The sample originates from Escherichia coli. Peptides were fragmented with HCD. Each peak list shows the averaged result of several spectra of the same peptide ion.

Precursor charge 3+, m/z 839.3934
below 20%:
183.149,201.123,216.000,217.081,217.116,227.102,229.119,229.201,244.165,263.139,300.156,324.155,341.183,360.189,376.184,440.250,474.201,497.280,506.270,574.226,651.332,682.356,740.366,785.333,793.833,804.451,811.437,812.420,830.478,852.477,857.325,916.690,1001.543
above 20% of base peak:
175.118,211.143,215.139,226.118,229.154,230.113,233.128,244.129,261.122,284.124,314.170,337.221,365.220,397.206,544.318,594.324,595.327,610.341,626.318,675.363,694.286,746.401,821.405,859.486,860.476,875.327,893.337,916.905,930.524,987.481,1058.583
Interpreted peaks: 175.118 -> y_1; 324.155 -> internal PPE; 544.318 -> y_5; 574.226 -> b_5; 675.363 -> y_6; 694.286 -> b_13^2; 746.401 -> y_7; 793.833 -> b_16^2; 812.420 -> y_17^2; 859.486 -> y_8; 860.476 -> y_8+i; 875.327 -> b_8-18; 893.337 -> b_8; 930.524 -> y_9; 1058.583 -> y_11
Interpretation: SDAYHMTSPPENGAGAALAMANALR (prob. 0.90)
Mods: none
Chemical formula: C105H166N32O36S2
Backbone bonds with an ion: 10 of 24
Taxon: Escherichia coli